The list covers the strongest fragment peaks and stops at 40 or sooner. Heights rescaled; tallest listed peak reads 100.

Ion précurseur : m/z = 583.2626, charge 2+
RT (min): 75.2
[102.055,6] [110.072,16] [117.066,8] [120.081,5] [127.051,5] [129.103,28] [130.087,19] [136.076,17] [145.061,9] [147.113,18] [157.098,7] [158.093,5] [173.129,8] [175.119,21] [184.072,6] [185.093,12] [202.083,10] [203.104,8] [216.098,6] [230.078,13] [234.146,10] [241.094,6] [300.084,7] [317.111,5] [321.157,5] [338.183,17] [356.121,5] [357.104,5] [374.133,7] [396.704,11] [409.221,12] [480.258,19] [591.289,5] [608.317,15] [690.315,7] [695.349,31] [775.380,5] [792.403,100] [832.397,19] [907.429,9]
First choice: TTEGSPDAEMK
Assignment confidence: 70%
Close rivals: SNGSNALDMEK (confidence 5%)
More than one sequence is compatible with the scan.
Precursor neutral mass: 1164.511 Da
Peak identities, taking the likeliest candidate:
[102.055,6](immonium E) [110.072,16](none) [117.066,8](none) [120.081,5](none) [127.051,5](none) [129.103,28](y1-H2O) [130.087,19](y1-NH3) [136.076,17](none) [145.061,9](none) [147.113,18](y1) [157.098,7](none) [158.093,5](none) [173.129,8](none) [175.119,21](none) [184.072,6](none) [185.093,12](b2-H2O) [202.083,10](none) [203.104,8](b2) [216.098,6](none) [230.078,13](none) [234.146,10](none) [241.094,6](none) [300.084,7](none) [317.111,5](none) [321.157,5](none) [338.183,17](none) [356.121,5](none) [357.104,5](none) [374.133,7](none) [396.704,11](none) [409.221,12](none) [480.258,19](none) [591.289,5](none) [608.317,15](none) [690.315,7](y6) [695.349,31](none) [775.380,5](none) [792.403,100](none) [832.397,19](none) [907.429,9](none)

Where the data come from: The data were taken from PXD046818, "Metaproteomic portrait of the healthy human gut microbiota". Re-analysis of ten public label-free fecal metaproteomics datasets from healthy adults across several countries, aiming to define core and variable gut microbial functions and taxon contributions to metabolic pathways. Results are rank-based or averaged across datasets because preparation and analytical methods differ. The protease here was trypsin. Mass spectrometer orbitrap, fragmentation HCD.